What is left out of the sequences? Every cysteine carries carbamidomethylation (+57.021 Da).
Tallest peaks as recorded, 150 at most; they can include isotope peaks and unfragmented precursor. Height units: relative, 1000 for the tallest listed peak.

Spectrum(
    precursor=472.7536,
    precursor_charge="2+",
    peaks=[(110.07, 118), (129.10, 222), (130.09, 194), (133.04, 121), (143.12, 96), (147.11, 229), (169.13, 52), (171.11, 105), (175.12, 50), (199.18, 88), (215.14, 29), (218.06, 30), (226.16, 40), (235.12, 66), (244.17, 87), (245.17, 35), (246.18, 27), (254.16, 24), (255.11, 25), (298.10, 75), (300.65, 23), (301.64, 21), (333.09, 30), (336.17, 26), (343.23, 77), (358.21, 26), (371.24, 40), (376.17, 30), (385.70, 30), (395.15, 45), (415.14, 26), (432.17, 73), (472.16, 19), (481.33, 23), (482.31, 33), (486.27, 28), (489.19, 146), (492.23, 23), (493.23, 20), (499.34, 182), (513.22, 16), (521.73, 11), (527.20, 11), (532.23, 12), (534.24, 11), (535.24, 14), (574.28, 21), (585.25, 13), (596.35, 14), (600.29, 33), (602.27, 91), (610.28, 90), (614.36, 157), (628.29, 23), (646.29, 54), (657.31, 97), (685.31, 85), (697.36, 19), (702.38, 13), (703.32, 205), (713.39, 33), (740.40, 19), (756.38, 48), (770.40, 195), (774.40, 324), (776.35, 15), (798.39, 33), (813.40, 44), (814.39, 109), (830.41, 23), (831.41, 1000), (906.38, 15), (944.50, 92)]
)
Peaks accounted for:
ion	m/z
y1 +K	147.11
y2 +V	246.18
y3 +P	343.23
y4 +R	499.34
y5 +D	614.36
y6 +C	774.40
y7 +G	831.41
b2 +LG	171.11
b5 +CDR	602.27
b5²⁺	301.64
b7 +PV	798.39
y1-H2O	129.10
y1-NH3	130.09
y4-H2O	481.33
y4-NH3	482.31
y5-H2O	596.35
y6-H2O	756.38
y7-H2O	813.40
y7-NH3	814.39
b5-NH3	585.25
a2	143.12
a5	574.28
a7	770.40
precursor	944.50
internal-GC	218.06
internal-RP	254.16
internal-GCD	333.09
internal-CDR	432.17
internal-GCDR	489.19
imm C(cam)	133.04
Sequences that fit:
  LGCDRPVK (0.99)
Modifications: only the fixed ones; Elemental formula: C39H69N13O12S; Calculated monoisotopic mass: 943.4909 Da; Matched intensity: 68%; Bonds covered: 7 of 7; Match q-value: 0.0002; Source protein: F-box-like/WD repeat-containing protein TBL1X (Tbl1x, Q9QXE7); Neutral mass: 943.493 Da

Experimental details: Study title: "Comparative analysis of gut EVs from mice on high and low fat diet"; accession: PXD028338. This sample is of Mus musculus origin. Proteins were subjected to digestion with trypsin. Source instrument: Q Exactive HF.